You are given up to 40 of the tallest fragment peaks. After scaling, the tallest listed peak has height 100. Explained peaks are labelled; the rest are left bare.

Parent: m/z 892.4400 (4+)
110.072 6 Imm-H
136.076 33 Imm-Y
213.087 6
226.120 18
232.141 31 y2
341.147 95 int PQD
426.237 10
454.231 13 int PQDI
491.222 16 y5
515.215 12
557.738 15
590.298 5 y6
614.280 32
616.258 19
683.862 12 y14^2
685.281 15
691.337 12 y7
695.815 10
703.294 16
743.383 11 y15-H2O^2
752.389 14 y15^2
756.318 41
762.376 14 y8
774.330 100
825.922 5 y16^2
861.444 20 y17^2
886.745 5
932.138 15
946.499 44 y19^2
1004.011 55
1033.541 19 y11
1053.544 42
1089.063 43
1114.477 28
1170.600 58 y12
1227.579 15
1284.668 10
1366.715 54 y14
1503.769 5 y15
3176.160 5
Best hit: (+42.01)-SNGTNTSAPQDIYAVNGIAFHPVHGTLATVGSDGR
Confidence: very likely
Modified residues: acetylation on the N-terminus; Molecular formula: C153H236N46O53; Error: +3.4 ppm; Bond coverage: 12 of 34; Protein's organism: Homo sapiens; Measured neutral mass: 3565.731 Da

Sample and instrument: organism=Homo sapiens. Peptides were produced with trypsin as the protease. MS/MS fragmentation: HCD.